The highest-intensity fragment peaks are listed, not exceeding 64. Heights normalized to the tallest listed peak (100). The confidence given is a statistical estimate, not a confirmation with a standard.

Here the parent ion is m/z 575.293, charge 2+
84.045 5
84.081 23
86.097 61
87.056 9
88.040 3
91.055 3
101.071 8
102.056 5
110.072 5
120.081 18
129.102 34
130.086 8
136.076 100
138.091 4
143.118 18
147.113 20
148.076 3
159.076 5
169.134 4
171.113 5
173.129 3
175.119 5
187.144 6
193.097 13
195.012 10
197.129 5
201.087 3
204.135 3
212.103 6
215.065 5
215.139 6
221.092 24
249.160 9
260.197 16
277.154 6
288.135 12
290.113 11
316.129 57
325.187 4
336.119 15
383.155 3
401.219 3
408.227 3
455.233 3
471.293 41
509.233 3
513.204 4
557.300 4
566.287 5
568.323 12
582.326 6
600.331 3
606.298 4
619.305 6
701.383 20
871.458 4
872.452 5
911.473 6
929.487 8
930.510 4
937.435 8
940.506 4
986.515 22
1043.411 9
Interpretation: YGS[+27.9949]LTEPNIK
Confidence in the match: good
Modifications: formylation on S3 | Chemical formula: C51H80N12O18 | Cleavages seen: 8 of 9 | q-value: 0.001 | Source protein: TonB-dependent Receptor Plug Domain (SAMN05444388_10978, A0A1M5S0F2) | Residues: 336-345 | Neutral mass: 1148.571 Da | Residues the ladder does not order: P7-N8
Fragment matches: 84.045: imm(E-H2O), 84.081: imm(K-NH3), 86.097: imm(L/I), 87.056: imm(N), 102.056: imm(E), 129.102: y1-H2O, 130.086: y1-NH3, 136.076: imm(Y), 147.113: y1, 187.144: LT-CO internal, 193.097: a2, 197.129: LT-H2O internal, 212.103: PN internal, 215.139: LT internal, 221.092: b2, 260.197: y2, 325.187: PNI internal, 336.119: b3, 471.293: y4, 566.287: precursor-H2O++, 582.326: y5-H2O, 600.331: y5, 701.383: y6, 929.487: y8, 986.515: y9

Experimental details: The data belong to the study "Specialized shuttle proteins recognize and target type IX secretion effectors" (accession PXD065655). The sample was prepared from Flavobacterium johnsoniae. The sample: strain: CJ1827 (streptomycin-resistant derivative of ATCC 17061); material: cell lysate; medium: Casitone Yeast Extract (CYE); extract: anti-GFP co-immunoprecipitation after DSSO cross-linking. The enzyme used for digestion was trypsin. Measurements were performed with Q Exactive Plus as the instrument. Fragments with a clear isotope pattern were recalculated as singly charged ions.